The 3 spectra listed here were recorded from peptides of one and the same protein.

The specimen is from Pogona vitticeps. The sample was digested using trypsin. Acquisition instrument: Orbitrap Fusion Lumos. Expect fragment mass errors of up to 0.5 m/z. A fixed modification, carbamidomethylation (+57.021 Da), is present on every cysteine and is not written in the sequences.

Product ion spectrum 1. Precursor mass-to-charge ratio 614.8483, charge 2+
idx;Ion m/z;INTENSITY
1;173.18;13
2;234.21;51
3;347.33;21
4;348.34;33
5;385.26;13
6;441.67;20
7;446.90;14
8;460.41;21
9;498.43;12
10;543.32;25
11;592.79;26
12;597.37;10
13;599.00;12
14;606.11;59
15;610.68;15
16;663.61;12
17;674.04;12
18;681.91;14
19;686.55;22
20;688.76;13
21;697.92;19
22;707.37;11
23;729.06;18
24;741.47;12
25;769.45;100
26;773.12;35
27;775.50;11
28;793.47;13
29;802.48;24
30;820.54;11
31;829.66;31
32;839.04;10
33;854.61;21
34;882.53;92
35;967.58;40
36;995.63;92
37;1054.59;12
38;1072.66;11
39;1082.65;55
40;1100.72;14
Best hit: RSTPTPELLSK
Confidence in the match: 0.99
Could also be: nothing close
Ions assigned: y2 234.21, y3 347.33, b7^2+ or y7-18^2+ 385.26, y4 460.41, b9^2+ 498.43, b5 543.32, precursor-18^2+ 606.11, y6 686.55, a7 741.47, b7 769.45, b8 882.53, a9 or y9-18 967.58, b9 995.63, y10-18 1054.59, y10 1072.66, b10 1082.65

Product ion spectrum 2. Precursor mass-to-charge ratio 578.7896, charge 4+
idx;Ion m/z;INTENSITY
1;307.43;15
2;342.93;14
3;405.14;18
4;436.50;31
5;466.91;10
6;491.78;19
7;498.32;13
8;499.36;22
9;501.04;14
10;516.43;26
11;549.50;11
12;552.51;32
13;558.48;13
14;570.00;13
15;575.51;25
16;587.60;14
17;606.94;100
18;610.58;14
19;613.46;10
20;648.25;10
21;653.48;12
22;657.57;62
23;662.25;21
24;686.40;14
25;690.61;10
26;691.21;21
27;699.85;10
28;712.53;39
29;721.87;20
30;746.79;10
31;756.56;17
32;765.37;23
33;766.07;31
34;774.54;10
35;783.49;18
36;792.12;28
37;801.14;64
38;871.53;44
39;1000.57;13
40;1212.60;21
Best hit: GKGVSSPVASETPDEPPKGETSR
Confidence in the match: 0.99
Could also be: nothing close
Ions assigned: b7^2+ 307.43, y11^3+ 405.14, b6-18 498.32, b6-17 499.36, b6 516.43, y5 549.50, y10^2+ 558.48, y11^2+ 606.94, b7 613.46, y12^2+ 657.57, b8 712.53, y14-18^2+ or y7-18 756.56, y14^2+ or b9-18 765.37, y7 774.54, b9 783.49, y15-18^2+ 792.12, y15^2+ 801.14, y8 871.53, y9 1000.57, y11 1212.60

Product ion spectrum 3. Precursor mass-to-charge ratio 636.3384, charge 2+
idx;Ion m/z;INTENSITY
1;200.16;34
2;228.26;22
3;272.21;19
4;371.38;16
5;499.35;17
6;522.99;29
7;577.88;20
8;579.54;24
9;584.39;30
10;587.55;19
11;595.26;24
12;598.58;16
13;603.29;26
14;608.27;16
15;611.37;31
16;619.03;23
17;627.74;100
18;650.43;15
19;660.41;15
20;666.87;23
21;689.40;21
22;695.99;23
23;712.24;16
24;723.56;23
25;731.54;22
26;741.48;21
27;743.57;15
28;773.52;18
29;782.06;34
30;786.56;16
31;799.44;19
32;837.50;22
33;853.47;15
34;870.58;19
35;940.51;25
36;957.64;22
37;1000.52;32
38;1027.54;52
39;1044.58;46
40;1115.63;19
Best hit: NLSSEEIARPR
Confidence in the match: 0.99
Could also be: nothing close
Ions assigned: a2 200.16, b2 228.26, y2 272.21, y6^2+ 371.38, y4 499.35, y9^2+ 522.99, y10^2+ 579.54, precursor-18^2+ 627.74, b6 660.41, y6 741.48, b7 773.52, y7-17 853.47, y7 870.58, y8-17 940.51, y8 957.64, b9 1000.52, y9-17 1027.54, y9 1044.58

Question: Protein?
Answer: SH3-containing GRB2-like protein 3-interacting protein 1 (SGIP1, A0ABM5G895).

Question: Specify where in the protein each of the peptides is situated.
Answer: NLSSEEIARPR (160-170), RSTPTPELLSK (171-181), GKGVSSPVASETPDEPPKGETSR (322-344).

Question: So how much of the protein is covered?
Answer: 6% (45 of 803 residues).